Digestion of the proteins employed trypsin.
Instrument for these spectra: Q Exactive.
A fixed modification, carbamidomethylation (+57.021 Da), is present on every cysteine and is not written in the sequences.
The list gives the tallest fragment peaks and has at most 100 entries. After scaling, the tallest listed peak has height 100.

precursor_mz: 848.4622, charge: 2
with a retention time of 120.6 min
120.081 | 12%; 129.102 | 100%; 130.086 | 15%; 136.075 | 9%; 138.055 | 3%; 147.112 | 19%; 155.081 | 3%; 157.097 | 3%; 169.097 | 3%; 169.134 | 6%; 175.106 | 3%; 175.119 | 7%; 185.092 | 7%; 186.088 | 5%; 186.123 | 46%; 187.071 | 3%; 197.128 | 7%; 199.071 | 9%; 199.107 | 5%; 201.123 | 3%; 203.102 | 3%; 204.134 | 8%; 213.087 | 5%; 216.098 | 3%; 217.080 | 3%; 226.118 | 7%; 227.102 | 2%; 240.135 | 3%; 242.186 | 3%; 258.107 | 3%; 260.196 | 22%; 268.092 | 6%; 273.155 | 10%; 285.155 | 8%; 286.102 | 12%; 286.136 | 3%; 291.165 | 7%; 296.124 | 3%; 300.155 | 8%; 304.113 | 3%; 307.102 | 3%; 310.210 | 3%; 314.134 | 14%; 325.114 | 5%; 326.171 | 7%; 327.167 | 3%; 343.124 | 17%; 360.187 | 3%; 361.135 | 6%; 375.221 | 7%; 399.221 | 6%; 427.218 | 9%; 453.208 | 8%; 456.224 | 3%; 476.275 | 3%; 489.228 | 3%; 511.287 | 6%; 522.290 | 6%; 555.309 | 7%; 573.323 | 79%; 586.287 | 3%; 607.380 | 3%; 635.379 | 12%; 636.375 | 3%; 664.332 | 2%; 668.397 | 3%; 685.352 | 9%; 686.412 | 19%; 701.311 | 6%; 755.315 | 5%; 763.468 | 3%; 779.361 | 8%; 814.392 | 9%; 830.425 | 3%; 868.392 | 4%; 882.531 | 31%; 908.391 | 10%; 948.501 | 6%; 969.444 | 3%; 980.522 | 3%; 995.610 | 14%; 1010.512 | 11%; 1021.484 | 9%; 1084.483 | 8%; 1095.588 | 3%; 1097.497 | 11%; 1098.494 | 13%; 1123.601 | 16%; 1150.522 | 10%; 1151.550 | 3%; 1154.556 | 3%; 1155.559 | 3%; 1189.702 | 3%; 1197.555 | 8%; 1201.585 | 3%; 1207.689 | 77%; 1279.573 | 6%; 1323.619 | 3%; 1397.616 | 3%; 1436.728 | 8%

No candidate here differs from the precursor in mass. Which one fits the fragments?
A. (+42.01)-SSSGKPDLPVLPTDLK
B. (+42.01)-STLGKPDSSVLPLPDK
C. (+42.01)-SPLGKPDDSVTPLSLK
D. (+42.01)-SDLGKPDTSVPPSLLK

Pick A, (+42.01)-SSSGKPDLPVLPTDLK.

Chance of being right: 99%
Peak annotations:
- y1-H2O, 129.102
- y1-NH3, 130.086
- y1, 147.112
- PV-CO internal, 169.134
- PD-CO internal, 185.092
- GK internal, 186.123
- PV internal, 197.128
- b2-H2O, 199.071
- PT internal, 199.107
- PD internal, 213.087
- b2, 217.080
- y2-H2O, 242.186
- y2, 260.196
- SGK internal, 273.155
- b3-H2O, 286.102
- PTD-H2O internal, 296.124
- b3, 304.113
- LPV internal, 310.210
- PTD internal, 314.134
- PDL internal, 326.171
- b4-H2O, 343.124
- SSGK internal, 360.187
- b4, 361.135
- y3, 375.221
- LPTD internal, 427.218
- b9²⁺, 456.224
- y4, 476.275
- b5, 489.228
- PDLPV internal, 522.290
- y5-H2O, 555.309
- y5, 573.323
- b6, 586.287
- PDLPVL internal, 635.379
- y12²⁺, 668.397
- y6, 686.412
- b7, 701.311
- b8, 814.392
- y8, 882.531
- y9, 995.610
- b10, 1010.512
- b11, 1123.601
- y11-H2O, 1189.702
- y11, 1207.689
- b14, 1436.728
Likely co-fragmented peptide: TTTNEELEDMLESGK, charge 2, m/z 848.88; its peaks: b2 203.102, y2 204.134, y3 291.165, y6 664.332, y7 779.361, y9 1021.484, y10 1150.522, y11 1279.573